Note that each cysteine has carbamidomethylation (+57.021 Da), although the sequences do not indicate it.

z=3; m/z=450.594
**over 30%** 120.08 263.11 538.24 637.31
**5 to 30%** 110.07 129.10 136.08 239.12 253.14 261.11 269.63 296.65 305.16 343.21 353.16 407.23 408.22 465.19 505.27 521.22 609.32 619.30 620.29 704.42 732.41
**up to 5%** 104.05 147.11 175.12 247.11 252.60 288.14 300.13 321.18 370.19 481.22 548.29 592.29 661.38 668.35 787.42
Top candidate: YRDILAIPSSSK [high]
Mods: none
Elemental formula: C60H100N16O19
Theoretical neutral mass: 1348.7351 Da
Intensity explained: 21%
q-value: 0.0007
Protein match: RNA polymerase factor sigma-54 (rpoN, A0AAW9K617)
Protein positions: 435-446
Organism: Carnobacterium maltaromaticum
Observed mass: 1348.760 Da
Order taken from the database: Y1-I4
Assigned peaks: [(147.11, "y_1"), (321.18, "y_3"), (408.22, "y_4"), (505.27, "y_5"), (253.14, "y_5^2"), (548.29, "b_4"), (661.38, "b_5"), (732.41, "b_6"), (129.10, "y_1-H2O"), (704.42, "a_6"), (136.08, "Y immonium")]

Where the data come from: Sample details: material: bacterial cells; medium: meat simulation medium; time: exponential growth phase. Digested with trypsin. Setup: Q Exactive HF-X, HCD.